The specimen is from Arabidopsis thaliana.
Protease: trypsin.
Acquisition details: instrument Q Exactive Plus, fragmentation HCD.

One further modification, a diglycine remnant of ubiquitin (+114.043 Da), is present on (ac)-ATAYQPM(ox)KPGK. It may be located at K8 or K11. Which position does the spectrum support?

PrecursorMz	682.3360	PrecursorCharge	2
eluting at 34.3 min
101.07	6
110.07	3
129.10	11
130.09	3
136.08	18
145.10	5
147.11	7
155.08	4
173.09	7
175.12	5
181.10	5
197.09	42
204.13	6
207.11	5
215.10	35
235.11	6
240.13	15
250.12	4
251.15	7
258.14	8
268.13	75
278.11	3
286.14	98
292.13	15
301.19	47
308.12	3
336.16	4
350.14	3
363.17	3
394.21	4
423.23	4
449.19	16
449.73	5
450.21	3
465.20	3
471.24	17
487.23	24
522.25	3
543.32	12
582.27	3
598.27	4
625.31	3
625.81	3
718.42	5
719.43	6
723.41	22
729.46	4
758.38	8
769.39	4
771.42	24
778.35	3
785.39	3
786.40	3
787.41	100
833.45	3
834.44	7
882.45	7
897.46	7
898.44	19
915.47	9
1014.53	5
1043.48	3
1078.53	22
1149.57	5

y(1) at 147.11, y(2) at 204.13 and y(3) at 301.19: consistent with K8, not with K11. The modification is located at K8, i.e. (ac)-ATAYQPM(ox)K(gg)PGK.

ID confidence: 0.99
Peaks accounted for: immonium Q = 101.07, y(1)-H2O = 129.10, y(1)-NH3 = 130.09, immonium Y = 136.08, internal TA-CO = 145.10, y(1) = 147.11, internal PG = 155.08, internal TA = 173.09, b(2)-H2O = 197.09, y(2) = 204.13, internal AY-CO = 207.11, b(2) = 215.10, internal AY = 235.11, a(3) = 258.14, b(3)-H2O = 268.13, b(3) = 286.14, internal YQ = 292.13, y(3) = 301.19, internal TAY = 336.16, internal AYQ = 363.17, y(6)++ = 394.21, y(7)-NH3++ = 449.73, internal PM(ox)K(gg) = 487.23, y(4) = 543.32, y(10)++ = 625.81, y(6)-CH4SO = 723.41, y(6) = 787.41, y(7)-NH3 = 898.44, y(7) = 915.47, y(8)-CH4SO = 1014.53, y(8) = 1078.53, y(9) = 1149.57